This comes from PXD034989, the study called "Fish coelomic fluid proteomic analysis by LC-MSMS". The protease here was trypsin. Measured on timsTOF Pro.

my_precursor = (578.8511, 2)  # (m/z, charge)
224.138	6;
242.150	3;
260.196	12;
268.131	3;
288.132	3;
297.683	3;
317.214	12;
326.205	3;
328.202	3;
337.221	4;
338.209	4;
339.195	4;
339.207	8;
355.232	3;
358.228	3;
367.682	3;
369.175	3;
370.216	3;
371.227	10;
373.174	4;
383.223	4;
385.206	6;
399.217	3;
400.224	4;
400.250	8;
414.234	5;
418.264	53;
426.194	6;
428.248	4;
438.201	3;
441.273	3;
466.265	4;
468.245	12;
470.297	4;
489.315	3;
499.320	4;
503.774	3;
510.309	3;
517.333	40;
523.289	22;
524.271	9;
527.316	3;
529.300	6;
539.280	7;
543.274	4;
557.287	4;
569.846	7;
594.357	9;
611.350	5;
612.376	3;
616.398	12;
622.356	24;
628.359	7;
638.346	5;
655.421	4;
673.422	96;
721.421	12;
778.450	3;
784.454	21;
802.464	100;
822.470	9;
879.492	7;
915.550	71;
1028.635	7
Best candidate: QIIEGVVTGLK 99%
Calculated monoisotopic mass: 1155.6863 Da
Precursor error: +1.1 ppm
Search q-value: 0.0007
Measured neutral mass: 1155.688 Da
Order taken from the database: L10-K11
Peak identities:
ion	m/z
y(2)+	260.196
y(3)+	317.214
y(4)+	418.264
y(5)+	517.333
y(6)+	616.398
y(7)+	673.422
y(8)+	802.464
y(9)+	915.550
y(10)+	1028.635
b(2)+	242.150
b(3)+	355.232
y(4)-H2O+	400.250
y(5)-H2O+	499.320
y(8)-H2O+	784.454
b(2)-H2O+	224.138
b(3)-NH3+	338.209
b(4)-H2O+	466.265
b(5)-H2O+	523.289
b(5)-NH3+	524.271
b(6)-H2O+	622.356
b(7)-H2O+	721.421
b(8)-H2O+	822.470
b(9)-H2O+	879.492
precursor-H2O++	569.846
int. VTGL	371.227
int. EGVV	385.206